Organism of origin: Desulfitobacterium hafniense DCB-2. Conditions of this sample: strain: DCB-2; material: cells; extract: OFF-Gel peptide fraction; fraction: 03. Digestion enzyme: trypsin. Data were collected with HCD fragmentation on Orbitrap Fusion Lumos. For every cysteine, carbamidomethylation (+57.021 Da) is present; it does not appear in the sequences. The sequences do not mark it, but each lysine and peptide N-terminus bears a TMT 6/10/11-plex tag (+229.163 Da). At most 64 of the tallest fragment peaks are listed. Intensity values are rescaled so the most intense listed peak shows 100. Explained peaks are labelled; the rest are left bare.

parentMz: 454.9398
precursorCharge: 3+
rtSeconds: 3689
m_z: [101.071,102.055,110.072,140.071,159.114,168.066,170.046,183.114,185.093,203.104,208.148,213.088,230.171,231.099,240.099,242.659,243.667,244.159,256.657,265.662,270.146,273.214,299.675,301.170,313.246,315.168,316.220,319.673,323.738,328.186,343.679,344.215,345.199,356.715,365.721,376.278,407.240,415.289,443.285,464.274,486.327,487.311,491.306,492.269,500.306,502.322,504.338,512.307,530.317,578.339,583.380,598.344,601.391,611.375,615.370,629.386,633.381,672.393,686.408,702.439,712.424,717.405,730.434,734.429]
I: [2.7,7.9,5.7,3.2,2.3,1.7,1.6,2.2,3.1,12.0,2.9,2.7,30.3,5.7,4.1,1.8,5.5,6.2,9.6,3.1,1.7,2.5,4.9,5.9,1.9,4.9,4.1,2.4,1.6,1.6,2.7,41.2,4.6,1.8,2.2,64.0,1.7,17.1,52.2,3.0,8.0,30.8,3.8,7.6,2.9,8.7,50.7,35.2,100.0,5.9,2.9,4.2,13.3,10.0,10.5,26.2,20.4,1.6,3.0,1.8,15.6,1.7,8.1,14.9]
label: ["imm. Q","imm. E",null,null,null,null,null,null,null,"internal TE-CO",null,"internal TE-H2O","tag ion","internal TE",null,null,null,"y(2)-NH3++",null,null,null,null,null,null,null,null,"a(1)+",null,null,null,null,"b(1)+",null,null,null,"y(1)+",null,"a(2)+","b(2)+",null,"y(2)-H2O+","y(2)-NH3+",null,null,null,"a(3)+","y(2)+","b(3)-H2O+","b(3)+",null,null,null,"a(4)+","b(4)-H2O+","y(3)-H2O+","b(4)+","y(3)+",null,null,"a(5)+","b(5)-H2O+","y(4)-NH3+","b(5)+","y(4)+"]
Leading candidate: NVSVTEQK, 99%
Modified residues: only the fixed ones | Protein: Putative cell wall binding repeat 2-containing protein (Dhaf_4483, B8FWI6) | Stretches of unproven order: none